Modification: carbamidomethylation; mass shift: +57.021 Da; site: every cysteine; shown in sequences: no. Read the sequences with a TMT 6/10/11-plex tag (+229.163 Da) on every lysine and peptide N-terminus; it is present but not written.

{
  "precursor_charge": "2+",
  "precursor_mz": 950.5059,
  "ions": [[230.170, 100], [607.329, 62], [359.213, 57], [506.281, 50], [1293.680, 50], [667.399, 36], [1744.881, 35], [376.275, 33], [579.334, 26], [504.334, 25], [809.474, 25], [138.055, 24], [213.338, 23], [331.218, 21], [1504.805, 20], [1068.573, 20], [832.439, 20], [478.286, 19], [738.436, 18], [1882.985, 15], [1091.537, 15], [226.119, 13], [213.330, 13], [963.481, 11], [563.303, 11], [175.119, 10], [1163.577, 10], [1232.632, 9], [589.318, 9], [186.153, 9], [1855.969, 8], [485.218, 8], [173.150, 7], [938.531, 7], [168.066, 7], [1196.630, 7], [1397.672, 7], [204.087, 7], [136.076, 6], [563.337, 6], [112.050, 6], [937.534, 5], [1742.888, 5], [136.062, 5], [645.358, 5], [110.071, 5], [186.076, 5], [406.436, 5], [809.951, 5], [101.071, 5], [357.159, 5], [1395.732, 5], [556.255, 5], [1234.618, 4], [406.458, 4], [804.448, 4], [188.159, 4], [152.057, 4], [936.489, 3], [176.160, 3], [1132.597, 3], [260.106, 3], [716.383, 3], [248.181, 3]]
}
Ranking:
* EFTPQMQAAYQK [0.99]
Mods: only the fixed ones
Elemental formula: C80[13C]8H136N18[15N]2O24S
Calculated monoisotopic mass: 1898.9966 Da
Mass error: +0.3 ppm
Intensity explained: 68%
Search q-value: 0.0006
Source protein: Hemoglobin subunit delta (HBD, P02042)
Taxon: Homo sapiens
Observed mass: 1898.997 Da
Order not shown by the fragments: none
Ions assigned:
mz,ion
101.071,immonium Q
136.076,immonium Y
226.119,int. PQ
230.170,intact tag
260.106,int. QM
331.218,a1
357.159,int. PQM
359.213,b1
376.275,y1
478.286,a2
485.218,int. PQMQ
504.334,y2
506.281,b2
556.255,int. PQMQA
579.334,a3
589.318,b3-H2O
607.329,b3
667.399,y3
738.436,y4
804.448,a5
809.474,y5
832.439,b5
937.534,y6
963.481,b6
1068.573,y7
1091.537,b7
1196.630,y8
1293.680,y9

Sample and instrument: Sample from Homo sapiens. Conditions of this sample: material: esophageal biopsy; multiplexed: Barrett's esophagus, paired adjacent normal and non-Barrett's control biopsies. Digestion: trypsin. Source instrument: Q Exactive HF-X. These are deconvoluted peaks, so an ion of higher charge, the precursor included, can appear at its 1+ m/z.